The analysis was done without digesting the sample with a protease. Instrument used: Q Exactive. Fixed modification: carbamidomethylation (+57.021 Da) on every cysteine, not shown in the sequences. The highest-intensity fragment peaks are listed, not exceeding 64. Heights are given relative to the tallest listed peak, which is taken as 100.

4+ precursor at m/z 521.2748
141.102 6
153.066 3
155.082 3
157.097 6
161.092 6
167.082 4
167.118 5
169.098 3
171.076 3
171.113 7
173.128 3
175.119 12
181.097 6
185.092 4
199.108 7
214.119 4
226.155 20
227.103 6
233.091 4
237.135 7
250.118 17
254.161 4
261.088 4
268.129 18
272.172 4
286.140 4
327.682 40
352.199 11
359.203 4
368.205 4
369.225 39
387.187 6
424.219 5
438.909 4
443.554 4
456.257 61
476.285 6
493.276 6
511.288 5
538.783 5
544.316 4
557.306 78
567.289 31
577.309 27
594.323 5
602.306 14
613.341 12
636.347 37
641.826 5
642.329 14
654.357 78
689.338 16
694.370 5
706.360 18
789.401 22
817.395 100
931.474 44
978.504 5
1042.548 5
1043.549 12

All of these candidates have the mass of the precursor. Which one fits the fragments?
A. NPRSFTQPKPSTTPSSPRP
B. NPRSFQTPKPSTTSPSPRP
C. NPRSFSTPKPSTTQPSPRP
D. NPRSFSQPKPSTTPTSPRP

The peptide is NPRSFSQPKPSTTPTSPRP (D). Match counts for b and y ions: 6 for A, 6 for B, 6 for C and 11 for D.

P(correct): 99%
Labelled peaks: {"internal PS-28": 157.097, "internal PS-18": 167.082, "internal TP-28": 171.113, "internal TP-18": 181.097, "internal PS": 185.092, "internal TP": 199.108, "internal PK": 226.155, "y2-18": 254.161, "internal PST-18": 268.129, "y2": 272.172, "internal PST": 286.140, "y6^2+": 327.682, "y3-17": 352.199, "b3": 368.205, "y3": 369.225, "internal PSTT": 387.187, "y4": 456.257, "internal PKPST": 511.288, "y5": 557.306, "b5": 602.306, "y6-18": 636.347, "y6": 654.357, "b6": 689.338, "b13-17^2+": 706.360, "a7": 789.401, "b7": 817.395, "b9": 1042.548}